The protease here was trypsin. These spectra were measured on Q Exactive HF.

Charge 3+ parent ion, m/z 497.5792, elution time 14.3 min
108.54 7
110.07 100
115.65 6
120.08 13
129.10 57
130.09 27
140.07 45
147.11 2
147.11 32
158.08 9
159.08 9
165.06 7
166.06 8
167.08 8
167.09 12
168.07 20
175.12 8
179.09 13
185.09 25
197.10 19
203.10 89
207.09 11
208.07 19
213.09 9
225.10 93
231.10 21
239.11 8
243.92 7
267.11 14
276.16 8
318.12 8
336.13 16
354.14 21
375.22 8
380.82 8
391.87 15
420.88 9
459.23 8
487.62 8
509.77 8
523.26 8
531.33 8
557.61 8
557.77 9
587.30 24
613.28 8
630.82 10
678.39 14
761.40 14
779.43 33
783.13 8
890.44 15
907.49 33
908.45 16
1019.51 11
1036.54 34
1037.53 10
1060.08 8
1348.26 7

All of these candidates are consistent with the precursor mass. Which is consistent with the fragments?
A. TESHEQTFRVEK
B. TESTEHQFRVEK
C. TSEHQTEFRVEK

A
b and y ion matches: 11 for A, 8 for B and 7 for C.

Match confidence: 0.99
Fragment annotation:
147.11  y(1)
276.16  y(2)
375.22  y(3)
531.33  y(4)
678.39  y(5)
779.43  y(6)
907.49  y(7)
1036.54  y(8)
587.30  y(9)++
391.87  y(9)+++
630.82  y(10)++
420.88  y(10)+++
231.10  b(2)
129.10  y(1)-H2O
130.09  y(1)-NH3
1019.51  y(8)-NH3
509.77  y(8)-H2O++
213.09  b(2)-H2O
203.10  a(2)
197.10  int(SH-CO)
207.09  int(SH-H2O)
225.10  int(SH)
239.11  int(HE-CO)
267.11  int(HE)
336.13  int(ESH-H2O)
354.14  int(ESH)
110.07  immonium H
120.08  immonium F